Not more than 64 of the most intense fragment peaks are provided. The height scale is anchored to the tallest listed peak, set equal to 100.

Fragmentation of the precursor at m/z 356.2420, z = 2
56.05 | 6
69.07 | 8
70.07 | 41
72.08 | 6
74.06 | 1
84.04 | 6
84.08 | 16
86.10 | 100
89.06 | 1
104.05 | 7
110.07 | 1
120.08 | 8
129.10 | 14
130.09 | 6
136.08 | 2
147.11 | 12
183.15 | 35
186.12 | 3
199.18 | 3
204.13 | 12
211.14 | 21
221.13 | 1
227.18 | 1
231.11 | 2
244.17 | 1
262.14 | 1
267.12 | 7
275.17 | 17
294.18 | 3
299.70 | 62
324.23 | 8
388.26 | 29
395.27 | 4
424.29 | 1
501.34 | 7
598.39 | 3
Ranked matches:
1) IPILAGK - 99%
Molecular formula: C34H62N8O8 | Calculated monoisotopic mass: 710.4691 Da | Precursor mass error: +0.5 ppm | Matched intensity: 87% | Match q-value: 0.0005 | Source protein: Dual-specificity RNA methyltransferase RlmN (rlmN, O25970) | Protein positions: 211-217
Fragment assignments:
ion	m/z
imm. P	70.07
imm. K-NH3	84.08
imm. L/I	86.10
y1-H2O	129.10
y1-NH3	130.09
y1	147.11
a2	183.15
y2-H2O	186.12
IL-CO internal	199.18
y2	204.13
b2	211.14
IL internal	227.18
y3	275.17
y6++	299.70
b3	324.23
y4	388.26
PILA internal	395.27
y5	501.34
y6	598.39

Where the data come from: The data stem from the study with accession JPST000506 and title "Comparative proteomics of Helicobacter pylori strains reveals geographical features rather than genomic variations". Conditions of this sample: organism: Helicobacter pylori. The protease here was trypsin.